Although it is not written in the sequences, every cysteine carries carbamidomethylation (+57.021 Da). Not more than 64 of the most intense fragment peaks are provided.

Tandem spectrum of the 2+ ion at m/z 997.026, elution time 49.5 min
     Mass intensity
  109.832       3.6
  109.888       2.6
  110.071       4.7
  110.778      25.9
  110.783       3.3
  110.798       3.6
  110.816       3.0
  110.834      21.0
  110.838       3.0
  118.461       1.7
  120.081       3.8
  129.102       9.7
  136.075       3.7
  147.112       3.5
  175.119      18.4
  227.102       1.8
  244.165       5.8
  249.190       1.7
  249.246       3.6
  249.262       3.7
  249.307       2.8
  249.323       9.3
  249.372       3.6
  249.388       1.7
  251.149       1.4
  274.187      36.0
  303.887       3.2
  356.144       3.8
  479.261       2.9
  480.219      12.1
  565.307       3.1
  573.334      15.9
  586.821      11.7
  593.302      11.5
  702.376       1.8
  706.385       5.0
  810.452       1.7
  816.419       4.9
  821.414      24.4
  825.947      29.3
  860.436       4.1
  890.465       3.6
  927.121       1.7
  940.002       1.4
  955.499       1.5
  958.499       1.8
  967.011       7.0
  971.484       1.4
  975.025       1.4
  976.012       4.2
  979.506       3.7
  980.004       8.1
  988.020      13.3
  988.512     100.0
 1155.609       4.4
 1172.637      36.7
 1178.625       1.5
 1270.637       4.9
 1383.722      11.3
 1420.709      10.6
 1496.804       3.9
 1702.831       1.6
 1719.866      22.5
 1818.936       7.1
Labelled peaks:
175.119 y1+
274.187 y2+
573.334 y5+
702.376 y6+
816.419 y7+
1172.637 y10+
586.821 y10++
825.947 y14++
890.465 y15++
940.002 y16++
480.219 b4+
593.302 b5+
706.385 b6+
821.414 b7+
1420.709 b12+
1719.866 b15+
860.436 b15++
1818.936 b16+
955.499 y8-NH3+
1155.609 y10-NH3+
1270.637 y11-NH3+
1383.722 y12-NH3+
1496.804 y13-NH3+
1702.831 b15-NH3+
565.307 a5+
988.020 parent-H2O++
988.512 parent-NH3++
251.149 int HI
479.261 int VEHI
110.071 H immonium
Rank 1: NVEHIIDSLRNEGIEVR
How sure: 0.99
Next best: n/a
Chemical formula: C84H141N27O29
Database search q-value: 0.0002
Neutral mass: 1992.037 Da
Stretches of unproven order: S8-R10, G13-E15

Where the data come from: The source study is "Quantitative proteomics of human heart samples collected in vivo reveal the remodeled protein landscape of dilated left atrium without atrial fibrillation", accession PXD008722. Sample species: Homo sapiens. Sample conditions: material: right atrium biopsy; clinical group: mitral valve regurgitation; fraction: 9. Digestion was done with trypsin. Recorded with HCD fragmentation (instrument: Q Exactive).